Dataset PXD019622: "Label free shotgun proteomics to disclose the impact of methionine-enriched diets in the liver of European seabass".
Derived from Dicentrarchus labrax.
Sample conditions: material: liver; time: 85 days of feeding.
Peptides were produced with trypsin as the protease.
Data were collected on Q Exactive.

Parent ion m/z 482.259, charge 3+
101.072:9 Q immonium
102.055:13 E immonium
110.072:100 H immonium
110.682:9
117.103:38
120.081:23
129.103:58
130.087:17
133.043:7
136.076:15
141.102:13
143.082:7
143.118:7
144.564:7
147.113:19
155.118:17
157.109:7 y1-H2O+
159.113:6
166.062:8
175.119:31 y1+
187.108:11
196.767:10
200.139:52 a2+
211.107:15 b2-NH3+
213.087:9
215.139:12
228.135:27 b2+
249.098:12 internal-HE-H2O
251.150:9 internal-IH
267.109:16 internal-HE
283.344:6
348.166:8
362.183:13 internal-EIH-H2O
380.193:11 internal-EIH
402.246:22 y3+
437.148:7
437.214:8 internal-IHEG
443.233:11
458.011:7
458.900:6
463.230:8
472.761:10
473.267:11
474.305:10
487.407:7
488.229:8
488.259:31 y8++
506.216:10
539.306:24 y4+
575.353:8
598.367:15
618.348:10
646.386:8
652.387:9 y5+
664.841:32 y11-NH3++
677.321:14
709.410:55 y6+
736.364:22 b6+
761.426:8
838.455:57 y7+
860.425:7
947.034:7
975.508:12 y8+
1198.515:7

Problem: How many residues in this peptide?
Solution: Residues: 12.

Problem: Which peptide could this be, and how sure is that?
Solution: VQEIHEGLHNLR (high)

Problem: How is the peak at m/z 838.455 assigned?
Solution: The peak at m/z 838.455 comes from y7+, that is, the last 7 residues (EGLHNLR), charge 1+.

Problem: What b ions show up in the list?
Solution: b2 and b6.

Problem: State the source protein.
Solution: Syntaxin-4 (STX4, E6ZI37), residues 46 to 57.